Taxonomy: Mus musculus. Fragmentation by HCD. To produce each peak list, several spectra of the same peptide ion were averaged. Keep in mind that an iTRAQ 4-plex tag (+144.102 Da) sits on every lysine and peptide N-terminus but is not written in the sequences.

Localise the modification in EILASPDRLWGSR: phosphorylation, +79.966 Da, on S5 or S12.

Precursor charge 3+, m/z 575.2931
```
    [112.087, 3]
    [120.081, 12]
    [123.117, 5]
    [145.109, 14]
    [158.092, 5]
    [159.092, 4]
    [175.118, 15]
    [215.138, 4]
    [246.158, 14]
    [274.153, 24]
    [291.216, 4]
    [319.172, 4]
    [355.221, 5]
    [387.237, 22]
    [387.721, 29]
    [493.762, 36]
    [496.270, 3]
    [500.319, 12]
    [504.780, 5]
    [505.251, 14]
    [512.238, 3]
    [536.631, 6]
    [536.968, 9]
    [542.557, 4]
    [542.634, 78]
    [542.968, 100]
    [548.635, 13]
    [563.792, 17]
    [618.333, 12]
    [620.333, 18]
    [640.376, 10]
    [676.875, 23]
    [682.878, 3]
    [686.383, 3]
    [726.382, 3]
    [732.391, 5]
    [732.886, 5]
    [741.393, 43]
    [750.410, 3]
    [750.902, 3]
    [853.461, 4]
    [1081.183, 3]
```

Putting the modification on S5 matches y_6(2+) at 387.721, y_8(2+) at 493.762 and y_4 at 505.251; putting it on S12 does not. site: S5 | peptide: EILAS(+79.97)PDRLWGSR.

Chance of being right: 99%
Explained peaks:
542.968 prec-98(3+)+i
542.634 prec-98(3+)
493.762 y_8(2+)
387.721 y_6(2+)
274.153 b_1
676.875 y_12-98(2+)
387.237 b_2
620.333 y_11-98(2+)
563.792 y_10-98(2+)
175.118 y_1
246.158 a_1
505.251 y_4
145.109 whole tag
500.319 b_3
618.333 y_5
640.376 b_5-98
158.092 y_1-17
504.780 b_8-98(2+)
319.172 y_3
159.092 imm(W)
682.878 b_11-98(2+)
726.382 b_12-98(2+)
112.087 imm(R-17)